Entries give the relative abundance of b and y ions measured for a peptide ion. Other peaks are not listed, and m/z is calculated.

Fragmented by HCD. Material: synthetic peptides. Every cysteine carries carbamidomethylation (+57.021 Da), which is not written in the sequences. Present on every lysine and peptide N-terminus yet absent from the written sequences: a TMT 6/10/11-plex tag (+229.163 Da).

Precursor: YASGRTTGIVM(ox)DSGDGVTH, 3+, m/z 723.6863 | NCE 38
156.077 | 1000 = y1
257.124 | 390 = y2
618.351 | 140 = b10^2
568.817 | 110 = b9^2
878.922 | 80 = b15^2
907.433 | 70 = b16^2
393.234 | 60 = b1
413.214 | 60 = y4
749.382 | 60 = b12^2
464.271 | 40 = b2
382.716 | 30 = b5^2
512.275 | 30 = b8^2
691.869 | 30 = b11^2
551.303 | 20 = b3
608.324 | 20 = b4
672.295 | 20 = y7
1136.626 | 20 = b9
1235.695 | 20 = b10
356.193 | 10 = y3
528.241 | 10 = y5
585.263 | 10 = y6
787.322 | 10 = y8
792.898 | 10 = b13^2
821.409 | 10 = b14^2
956.967 | 10 = b17^2

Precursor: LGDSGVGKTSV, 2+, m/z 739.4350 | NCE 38
515.303 | 1000 = b3
343.254 | 390 = b1
963.567 | 390 = y8
720.445 | 270 = y5
586.856 | 220 = b8^2
1135.616 | 200 = y10
637.379 | 160 = b9^2
758.425 | 160 = b6
680.895 | 150 = b10^2
659.356 | 140 = b5
602.335 | 130 = b4
400.276 | 100 = b2
876.535 | 100 = y7
663.424 | 80 = y4
815.446 | 80 = b7
819.514 | 60 = y6
1078.594 | 30 = y9

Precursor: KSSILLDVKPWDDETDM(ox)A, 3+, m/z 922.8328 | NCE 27
836.552 | 1000 = b9^2
608.389 | 240 = b7^2
1095.394 | 180 = y9
550.876 | 100 = b6^2
237.090 | 90 = y2
657.924 | 90 = b8^2
494.334 | 80 = b5^2
1265.704 | 80 = b16^2
352.117 | 60 = y3
978.118 | 60 = b11^2
1035.632 | 60 = b12^2
1157.667 | 60 = b14^2
1208.191 | 50 = b15^2
437.792 | 40 = b4^2
453.165 | 40 = y4
1093.145 | 40 = b13^2
987.660 | 20 = b5
1215.771 | 20 = b7
381.250 | 10 = b3^2
587.428 | 10 = b1
697.234 | 10 = y6
874.576 | 10 = b4
1100.744 | 10 = b6
1452.651 | 10 = y10

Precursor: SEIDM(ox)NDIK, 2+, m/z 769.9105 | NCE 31
489.360 | 1000 = y2
674.356 | 710 = b4
376.276 | 360 = y1
1050.461 | 360 = b7
446.245 | 250 = b2
865.465 | 240 = y5
559.329 | 190 = b3
317.202 | 100 = b1
718.430 | 100 = y4
980.492 | 100 = y6
1163.545 | 100 = b8
604.387 | 60 = y3
1093.576 | 60 = y7
821.391 | 40 = b5
1222.619 | 30 = y8
935.434 | 20 = b6

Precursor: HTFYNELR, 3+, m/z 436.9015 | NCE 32
694.352 | 1000 = y5
531.289 | 940 = y4
367.229 | 790 = b1
468.277 | 780 = b2
288.203 | 530 = y2
615.345 | 390 = b3
234.642 | 310 = b2^2
175.119 | 270 = y1
841.420 | 210 = y6
417.246 | 190 = y3
184.118 | 160 = b1^2
308.176 | 100 = b3^2
446.729 | 50 = b5^2
778.409 | 30 = b4

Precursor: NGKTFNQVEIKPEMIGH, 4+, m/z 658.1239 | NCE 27
649.726 | 1000 = b11^3
825.473 | 850 = b16^3
156.077 | 710 = y1
213.098 | 470 = y2
806.466 | 410 = b15^3
768.771 | 390 = b14^3
725.091 | 260 = b13^3
683.318 | 200 = y6
624.859 | 170 = b7^2
674.393 | 160 = b8^2
738.914 | 150 = b9^2
560.829 | 100 = b6^2
326.182 | 90 = y3
503.808 | 60 = b5^2
577.334 | 60 = y8^2
795.456 | 50 = b10^2
430.274 | 40 = b4^2
457.223 | 40 = y4
520.792 | 30 = y7^2
641.855 | 30 = y9^2
755.418 | 30 = y11^2
344.213 | 20 = b1
379.750 | 20 = b3^2
812.440 | 20 = y12^2
974.085 | 20 = b11^2
1040.576 | 20 = y7

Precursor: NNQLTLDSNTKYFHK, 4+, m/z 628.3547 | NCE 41
586.315 | 1000 = b3
376.276 | 920 = y1
513.335 | 450 = y2
458.256 | 390 = b2
344.213 | 330 = b1
699.399 | 280 = b4
660.403 | 230 = y3
741.927 | 230 = y8^2
799.441 | 220 = y9^2
800.446 | 220 = b5
823.466 | 140 = y4
257.171 | 130 = y2^2
698.411 | 120 = y7^2
855.983 | 120 = y10^2
641.390 | 110 = y6^2
906.506 | 110 = y11^2
590.866 | 100 = y5^2

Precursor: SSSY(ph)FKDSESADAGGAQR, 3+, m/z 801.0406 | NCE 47
559.295 | 1000 = y6
175.119 | 520 = y1
1048.465 | 250 = y11
317.202 | 200 = b1
404.234 | 130 = b2
491.266 | 130 = b3
832.391 | 110 = y9
488.258 | 90 = y5
677.328 | 90 = b7^2
674.322 | 70 = y7
431.236 | 60 = y4
1163.492 | 60 = y12
734.296 | 50 = b4
745.359 | 50 = y8
785.366 | 50 = b9^2
881.364 | 50 = b5
619.815 | 40 = b6^2
961.433 | 40 = y10
303.178 | 30 = y2

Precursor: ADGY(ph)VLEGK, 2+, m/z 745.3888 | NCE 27
416.234 | 1000 = b2
433.297 | 610 = y2
1074.543 | 400 = y7
1057.480 | 240 = b7
301.207 | 230 = b1
376.276 | 220 = y1
562.340 | 140 = y3
675.424 | 110 = y4
815.354 | 100 = b5
716.285 | 90 = b4
928.438 | 90 = b6
1189.570 | 90 = y8
1114.502 | 50 = b8
473.256 | 30 = b3